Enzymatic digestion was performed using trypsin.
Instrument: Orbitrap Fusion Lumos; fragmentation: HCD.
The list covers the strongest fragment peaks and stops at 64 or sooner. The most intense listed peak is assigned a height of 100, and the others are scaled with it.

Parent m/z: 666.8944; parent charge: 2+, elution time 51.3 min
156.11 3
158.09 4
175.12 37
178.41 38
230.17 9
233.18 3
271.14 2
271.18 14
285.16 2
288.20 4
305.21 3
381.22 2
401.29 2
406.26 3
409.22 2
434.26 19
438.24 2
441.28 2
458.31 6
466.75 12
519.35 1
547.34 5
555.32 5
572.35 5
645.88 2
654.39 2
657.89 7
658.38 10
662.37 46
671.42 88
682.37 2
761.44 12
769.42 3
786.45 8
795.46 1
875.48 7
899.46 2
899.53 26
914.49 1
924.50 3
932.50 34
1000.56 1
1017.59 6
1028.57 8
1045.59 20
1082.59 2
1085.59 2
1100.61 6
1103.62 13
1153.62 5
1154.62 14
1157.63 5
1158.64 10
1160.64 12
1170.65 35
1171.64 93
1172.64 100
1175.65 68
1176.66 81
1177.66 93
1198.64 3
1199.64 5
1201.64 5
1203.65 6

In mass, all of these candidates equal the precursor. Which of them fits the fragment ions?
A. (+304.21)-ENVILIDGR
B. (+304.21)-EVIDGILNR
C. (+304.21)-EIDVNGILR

Candidate C. b and y ions with a match: 3 for A, 5 for B and 15 for C.

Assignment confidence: very high, 99%
Identified fragments:
158.09 y1-NH3
175.12 y1
271.14 internal-VNG
271.18 y2-NH3
285.16 internal-NGI
288.20 y2
305.21 whole tag
401.29 y3
406.26 a1
434.26 b1
441.28 y4-NH3
458.31 y4
519.35 a2
547.34 b2
555.32 y5-NH3
572.35 y5
654.39 y6-NH3
657.89 precursor-H2O(2+)
658.38 precursor-NH3(2+)
662.37 b3
671.42 y6
761.44 b4
769.42 y7-NH3
786.45 y7
875.48 b5
899.53 y8
914.49 b6-H2O
932.50 b6
1017.59 a7
1028.57 b7-NH3
1045.59 b7